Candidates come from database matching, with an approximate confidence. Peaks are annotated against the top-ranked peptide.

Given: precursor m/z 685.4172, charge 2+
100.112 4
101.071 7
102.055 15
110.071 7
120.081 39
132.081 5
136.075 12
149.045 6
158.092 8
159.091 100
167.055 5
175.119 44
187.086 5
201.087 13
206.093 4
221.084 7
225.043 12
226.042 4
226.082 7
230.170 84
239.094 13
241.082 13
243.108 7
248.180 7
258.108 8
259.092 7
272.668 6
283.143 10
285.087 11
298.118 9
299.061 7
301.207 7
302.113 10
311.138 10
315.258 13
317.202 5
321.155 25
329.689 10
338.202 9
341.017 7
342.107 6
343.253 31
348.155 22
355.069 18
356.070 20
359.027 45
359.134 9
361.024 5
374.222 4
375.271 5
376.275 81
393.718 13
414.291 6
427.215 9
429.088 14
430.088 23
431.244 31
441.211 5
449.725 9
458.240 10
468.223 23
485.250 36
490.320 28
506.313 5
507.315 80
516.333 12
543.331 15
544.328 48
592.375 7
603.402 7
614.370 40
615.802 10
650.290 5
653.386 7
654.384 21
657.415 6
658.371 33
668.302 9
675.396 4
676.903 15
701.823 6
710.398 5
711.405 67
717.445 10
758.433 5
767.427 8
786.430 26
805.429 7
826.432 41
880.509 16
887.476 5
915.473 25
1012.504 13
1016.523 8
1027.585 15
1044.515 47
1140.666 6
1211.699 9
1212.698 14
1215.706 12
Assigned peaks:
230.170	whole tag
376.275	y1
120.081	immonium F
343.253	b1
490.320	b2
880.509	b5
676.903	precursor-NH3²⁺
1027.585	y6
315.258	a1
136.075	immonium Y
717.445	y4
767.427	b4
603.402	y3
653.386	b3
Sequence: [TMT6plex]-LFYNLNK[TMT6plex]
Certainty: almost certain
Mods: a TMT 6/10/11-plex tag on the N-terminus and a TMT 6/10/11-plex tag on K7
Elemental formula: C60[13C]8H106N12[15N]2O15
Theoretical neutral mass: 1368.8171 Da
Mass error: +2.0 ppm
Explained intensity: 21%
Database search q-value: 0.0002
Protein: RNA polymerase sigma factor (DQK91_07275, A0A6P1ZM13)
Taxon: Oceanidesulfovibrio marinus
Precursor neutral mass: 1368.820 Da
Probably mixed in: [TMT6plex]-SGGLNQEEWDGFMK[TMT6plex]/3 at m/z 686.01, with b2 374.222, b3 431.244, y2 507.315, b4 544.328, y3 654.384, b5 658.371, y4 711.405, b6 786.430, y5 826.432, b7 915.473, y6 1012.504, b8 1044.515

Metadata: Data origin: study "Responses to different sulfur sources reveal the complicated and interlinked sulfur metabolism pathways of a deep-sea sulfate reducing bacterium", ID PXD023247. Sampled organism(s): Oceanidesulfovibrio marinus. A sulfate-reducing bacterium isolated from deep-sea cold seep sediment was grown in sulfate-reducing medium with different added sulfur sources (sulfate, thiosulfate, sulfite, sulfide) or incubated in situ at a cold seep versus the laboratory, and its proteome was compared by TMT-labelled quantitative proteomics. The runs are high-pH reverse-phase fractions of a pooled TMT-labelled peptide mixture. Conditions of this sample: run type: fraction series; strain: CS1; material: cells. Enzyme: trypsin. The peptide ions were fragmented by HCD; the mass spectrometer was Q Exactive Plus.